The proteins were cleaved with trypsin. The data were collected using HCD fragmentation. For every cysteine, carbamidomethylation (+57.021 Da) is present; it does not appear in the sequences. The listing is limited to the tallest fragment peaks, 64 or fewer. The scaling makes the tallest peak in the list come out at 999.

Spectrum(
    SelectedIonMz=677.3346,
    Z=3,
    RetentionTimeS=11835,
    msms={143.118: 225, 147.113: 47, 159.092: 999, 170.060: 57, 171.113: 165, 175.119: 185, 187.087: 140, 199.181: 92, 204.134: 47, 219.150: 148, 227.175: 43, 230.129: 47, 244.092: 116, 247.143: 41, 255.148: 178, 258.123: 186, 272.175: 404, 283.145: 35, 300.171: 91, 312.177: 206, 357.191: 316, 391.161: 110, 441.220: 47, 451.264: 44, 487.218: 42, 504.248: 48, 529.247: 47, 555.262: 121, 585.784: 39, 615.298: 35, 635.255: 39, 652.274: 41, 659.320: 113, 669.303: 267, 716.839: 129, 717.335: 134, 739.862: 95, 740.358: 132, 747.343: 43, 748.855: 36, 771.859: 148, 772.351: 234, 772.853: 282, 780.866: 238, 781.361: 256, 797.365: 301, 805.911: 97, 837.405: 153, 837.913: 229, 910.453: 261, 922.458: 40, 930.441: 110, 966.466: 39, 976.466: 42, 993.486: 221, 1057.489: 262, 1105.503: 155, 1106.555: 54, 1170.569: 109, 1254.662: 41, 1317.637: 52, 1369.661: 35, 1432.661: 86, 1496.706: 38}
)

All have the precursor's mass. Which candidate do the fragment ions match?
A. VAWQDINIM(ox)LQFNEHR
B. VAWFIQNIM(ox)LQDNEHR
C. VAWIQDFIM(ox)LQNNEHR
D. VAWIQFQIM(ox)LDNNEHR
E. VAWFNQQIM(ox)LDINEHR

C - VAWIQDFIM(ox)LQNNEHR.

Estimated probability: 0.99
Peak annotations: {"143.12": "a2", "159.09": "imm W", "171.11": "b2", "175.12": "y1", "230.13": "internal AW-CO", "244.09": "internal QD", "258.12": "internal AW", "272.18": "internal WI-CO", "300.17": "internal WI", "312.18": "y2", "357.19": "b3", "391.16": "internal QDF", "441.22": "y3", "504.25": "internal IQDF", "529.25": "y8 2+", "555.26": "y4", "585.78": "y9 2+", "652.27": "y5-NH3", "659.32": "y10 2+", "669.30": "y5", "716.84": "y11 2+", "717.34": "y11 2+ 13C", "771.86": "y12-H2O 2+", "772.35": "y12-NH3 2+", "772.85": "y12-NH3 2+ 13C", "780.87": "y12 2+", "781.36": "y12 2+ 13C", "797.37": "y6", "837.41": "y13 2+", "837.91": "y13 2+ 13C", "910.45": "y7", "930.44": "y14 2+", "993.49": "y8-CH4SO", "1057.49": "y8", "1170.57": "y9", "1317.64": "y10", "1432.66": "y11"}